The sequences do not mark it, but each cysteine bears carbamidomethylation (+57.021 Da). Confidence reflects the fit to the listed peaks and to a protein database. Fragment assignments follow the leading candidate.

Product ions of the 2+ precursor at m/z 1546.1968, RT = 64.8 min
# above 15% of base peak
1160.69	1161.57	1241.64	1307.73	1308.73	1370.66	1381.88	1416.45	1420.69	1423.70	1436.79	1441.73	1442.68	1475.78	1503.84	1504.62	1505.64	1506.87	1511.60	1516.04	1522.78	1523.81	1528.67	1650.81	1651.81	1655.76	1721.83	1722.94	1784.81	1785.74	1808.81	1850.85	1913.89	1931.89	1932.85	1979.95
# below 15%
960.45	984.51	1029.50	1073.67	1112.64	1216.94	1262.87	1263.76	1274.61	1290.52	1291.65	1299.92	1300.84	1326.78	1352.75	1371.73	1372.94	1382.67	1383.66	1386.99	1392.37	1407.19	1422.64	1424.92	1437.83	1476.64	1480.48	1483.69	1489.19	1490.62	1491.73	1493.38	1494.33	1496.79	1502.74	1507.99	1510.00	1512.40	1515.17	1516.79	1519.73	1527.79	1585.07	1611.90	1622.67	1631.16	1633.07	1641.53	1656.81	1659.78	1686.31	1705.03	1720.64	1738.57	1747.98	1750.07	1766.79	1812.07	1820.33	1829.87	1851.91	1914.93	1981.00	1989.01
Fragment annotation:
ion	m/z
y8	960.45
y9	1073.67
y10	1160.69
y11	1307.73
y12	1436.79
y14	1650.81
y15	1721.83
y16	1850.85
y17	1979.95
b9	984.51
b10	1112.64
b11	1241.64
b12	1370.66
b13	1441.73
b15	1655.76
b16	1784.81
b17	1931.89
b13-H2O	1423.70
b14-H2O	1522.78
b16-H2O	1766.79
b17-H2O	1913.89
y10 isotope	1161.57
y11 isotope	1308.73
b12 isotope	1371.73
y12 isotope	1437.83
b13 isotope	1442.68
b14-H2O isotope	1523.81
y14 isotope	1651.81
b15 isotope	1656.81
y15 isotope	1722.94
b16 isotope	1785.74
y16 isotope	1851.91
b17-H2O isotope	1914.93
b17 isotope	1932.85
y17 isotope	1981.00
Candidate: LTPWDGQDAQEEAVDEFSLDDILNEEL
Confidence in the match: 0.90
Modifications: none; Elemental formula: C134H199N31O53; Precursor mass error: -1.3 ppm; Backbone bonds with an ion: 10 of 26; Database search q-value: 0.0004; Source protein: protein disulfide-isomerase (CHLRE_07g328150v5, A8IHI1); Residues: 427-453; Measured neutral mass: 3090.379 Da; Order taken from the database: L1-A9, V14-D15, D20-L27

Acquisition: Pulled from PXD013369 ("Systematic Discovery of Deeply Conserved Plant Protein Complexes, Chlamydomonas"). Species: Chlamydomonas reinhardtii. The sample: run type: fraction series; material: whole cells; fraction: 50. Proteins were cut into peptides with trypsin. Fragmentation by CID. Fragments were measured at unit resolution, so match them within 0.5 m/z.